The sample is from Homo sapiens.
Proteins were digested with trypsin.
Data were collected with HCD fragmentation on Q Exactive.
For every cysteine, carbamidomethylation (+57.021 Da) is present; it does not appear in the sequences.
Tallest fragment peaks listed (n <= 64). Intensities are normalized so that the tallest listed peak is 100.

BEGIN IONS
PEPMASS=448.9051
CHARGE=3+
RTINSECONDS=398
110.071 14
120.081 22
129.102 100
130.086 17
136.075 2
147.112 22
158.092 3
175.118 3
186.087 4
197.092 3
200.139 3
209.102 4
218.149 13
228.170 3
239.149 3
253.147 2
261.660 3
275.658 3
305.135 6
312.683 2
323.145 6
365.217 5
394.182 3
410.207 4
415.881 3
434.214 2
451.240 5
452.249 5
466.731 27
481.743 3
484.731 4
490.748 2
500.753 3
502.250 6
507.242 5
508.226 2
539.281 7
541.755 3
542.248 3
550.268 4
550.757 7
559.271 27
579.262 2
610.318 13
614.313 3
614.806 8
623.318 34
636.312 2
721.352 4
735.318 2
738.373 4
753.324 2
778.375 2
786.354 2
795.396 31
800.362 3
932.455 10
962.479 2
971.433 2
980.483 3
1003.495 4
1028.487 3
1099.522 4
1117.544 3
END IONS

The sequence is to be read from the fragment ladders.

A neutral mass of 1343.693 Da follows from the precursor at m/z 448.9051 with charge 3+.

y ladder from the C-terminus, baseline water + proton = 19.018:
y1 147.112: +128.094 = K
y2 218.149: +71.037 = A
y3 365.217: +147.068 = F
y4 452.249: +87.032 = S
y5 539.281: +87.032 = S
y6 610.318: +71.037 = A
y7 738.373: +128.055 = Q
y8 795.396: +57.023 = G
y9 932.455: +137.059 = H
y10 1003.495: +71.040 = A
y11 1117.544: +114.049 = N
The gap from the last y ion to the whole peptide (MH+) is 227.16, which corresponds to tentatively A + R, or K + V, order unknown

With a proton (1.007) as the starting point, the b ladder from the N-terminus reads:
b2 228.170: +227.163 = tentatively K + V, order unknown
b(n) 980.483: +752.313 = a stretch that the mass alone does not identify
Delta (MH+ - H2O - last b): 346.21 = a stretch that the mass alone does not identify

Putting the steps together: [227.163]NAHGQASSFAK. This is not a full sequence.

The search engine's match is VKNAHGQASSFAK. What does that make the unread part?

227.163: VK, 227.163 by calculation
Whole peptide: calculated 1343.695 Da, measured 1343.693.

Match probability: 0.99
What each peak is: 110.071: H immonium, 120.081: F immonium, 129.102: y1-H2O, 130.086: y1-NH3, 147.112: y1, 158.092: internal-NA-CO, 186.087: internal-NA, 200.139: y2-H2O, 209.102: internal-AH, 218.149: y2, 228.170: b2, 275.658: b5++, 323.145: internal-NAH, 365.217: y3, 394.182: internal-AHGQ, 415.881: y12+++, 451.240: internal-KNAH, 452.249: y4, 466.731: y9++, 481.743: b10-H2O++, 490.748: b10++, 502.250: y10++, 539.281: y5, 550.268: y11-H2O++, 550.757: y11-NH3++, 559.271: y11++, 610.318: y6, 614.313: y12-H2O++, 614.806: y12-NH3++, 623.318: y12++, 721.352: y7-NH3, 738.373: y7, 778.375: y8-NH3, 795.396: y8, 932.455: y9, 962.479: b10-H2O, 980.483: b10, 1003.495: y10, 1099.522: y11-H2O, 1117.544: y11